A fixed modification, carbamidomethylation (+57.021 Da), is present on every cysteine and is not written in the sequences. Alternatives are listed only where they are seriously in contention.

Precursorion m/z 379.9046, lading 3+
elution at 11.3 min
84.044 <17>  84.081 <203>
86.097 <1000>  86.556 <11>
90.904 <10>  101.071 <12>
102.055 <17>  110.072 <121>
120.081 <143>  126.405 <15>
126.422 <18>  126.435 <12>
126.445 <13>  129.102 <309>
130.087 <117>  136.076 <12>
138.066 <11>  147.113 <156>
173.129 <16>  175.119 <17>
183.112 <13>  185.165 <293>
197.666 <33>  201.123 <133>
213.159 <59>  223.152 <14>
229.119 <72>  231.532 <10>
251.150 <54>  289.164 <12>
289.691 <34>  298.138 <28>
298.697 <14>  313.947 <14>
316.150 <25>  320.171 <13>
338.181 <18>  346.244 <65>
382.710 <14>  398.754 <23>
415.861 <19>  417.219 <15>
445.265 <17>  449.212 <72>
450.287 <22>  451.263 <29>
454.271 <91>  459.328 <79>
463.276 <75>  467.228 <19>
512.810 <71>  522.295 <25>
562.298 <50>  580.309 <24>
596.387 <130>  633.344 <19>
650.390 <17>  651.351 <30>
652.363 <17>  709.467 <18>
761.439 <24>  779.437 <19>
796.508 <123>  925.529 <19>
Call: IVESIHLAKK
Conf.: 99%
Matched intensity: 81% | Bonds covered: 8 of 9 | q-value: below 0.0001 | Protein match: Glutamine-dependent NAD(+) synthetase (SMACR_08354, A0A8S8ZMQ6) | Species: Sordaria macrospora | Observed mass: 1136.692 Da | Residues whose order the peaks leave open: A8-K9
Explained peaks: 147.113 is y1 | 346.244 is y3 | 459.328 is y4 | 596.387 is y5 | 298.697 is y5^2+ | 709.467 is y6 | 796.508 is y7 | 398.754 is y7^2+ | 463.276 is y8^2+ | 512.810 is y9^2+ | 213.159 is b2 | 129.102 is y1-H2O | 130.087 is y1-NH3 | 454.271 is y8-H2O^2+ | 185.165 is a2 | 173.129 is internal SI-CO | 183.112 is internal SI-H2O | 201.123 is internal SI | 229.119 is internal VE | 251.150 is internal IH | 298.138 is internal VES-H2O | 316.150 is internal VES | 320.171 is internal SIH-H2O | 338.181 is internal SIH | 451.263 is internal SIHL | 467.228 is internal ESIH | 84.044 is immonium E-H2O | 84.081 is immonium K-NH3 | 86.097 is immonium L/I | 102.055 is immonium E | 110.072 is immonium H

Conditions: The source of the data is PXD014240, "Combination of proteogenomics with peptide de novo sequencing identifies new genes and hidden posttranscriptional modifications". Sample: Sordaria macrospora. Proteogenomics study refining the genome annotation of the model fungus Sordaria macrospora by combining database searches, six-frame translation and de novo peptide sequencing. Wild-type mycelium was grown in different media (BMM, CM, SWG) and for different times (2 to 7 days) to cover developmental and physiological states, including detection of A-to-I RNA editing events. The sample: strain: R19027 (wild type); genotype: wild type; genome: PRJNA391581; material: mycelium; time: 7 days; medium: BMM liquid medium; method: trypsin digestion, pH 8. Cleaved with trypsin.